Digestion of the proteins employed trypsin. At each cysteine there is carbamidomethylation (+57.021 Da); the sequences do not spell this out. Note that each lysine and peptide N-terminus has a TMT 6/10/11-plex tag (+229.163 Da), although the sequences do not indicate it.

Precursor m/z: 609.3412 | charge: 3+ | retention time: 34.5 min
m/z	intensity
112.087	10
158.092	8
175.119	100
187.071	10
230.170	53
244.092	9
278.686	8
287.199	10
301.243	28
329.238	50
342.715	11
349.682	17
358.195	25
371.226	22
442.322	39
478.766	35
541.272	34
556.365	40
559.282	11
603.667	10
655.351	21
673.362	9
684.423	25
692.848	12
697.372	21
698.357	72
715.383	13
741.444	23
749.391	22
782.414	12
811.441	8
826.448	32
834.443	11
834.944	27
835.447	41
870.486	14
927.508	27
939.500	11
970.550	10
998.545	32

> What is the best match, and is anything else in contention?
VINQGEGAIPARTDR
Chance of being right: 99%

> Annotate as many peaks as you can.
imm R-NH3 (112.09), y1-NH3 (158.09), y1 (175.12), int. GE (187.07), whole tag (230.17), int. GEG (244.09), a1 (301.24), b1 (329.24), y6-NH3 2+ (349.68), y6 2+ (358.20), b2 (442.32), y9 2+ (478.77), int. PARTD (541.27), b3 (556.37), precursor-NH3 3+ (603.67), b4 (684.42), y13 2+ (692.85), y6-H2O (697.37), y6-NH3 (698.36), y6 (715.38), b5 (741.44), y14 2+ (749.39), y7-NH3 (811.44), b14 2+ (826.45), b6 (870.49), b7 (927.51), y9-NH3 (939.50), a8 (970.55), b8 (998.55)

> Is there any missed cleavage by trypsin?
1, namely after R12.

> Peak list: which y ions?
y1, y6, y9, y13 and y14.

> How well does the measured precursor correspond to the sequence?
Expected m/z 609.3409; deviation +0.5 ppm.

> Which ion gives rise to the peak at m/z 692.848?
The ion y13 2+ gives the peak at m/z 692.848; it corresponds to the last 13 residues (NQGEGAIPARTDR), charge 2+.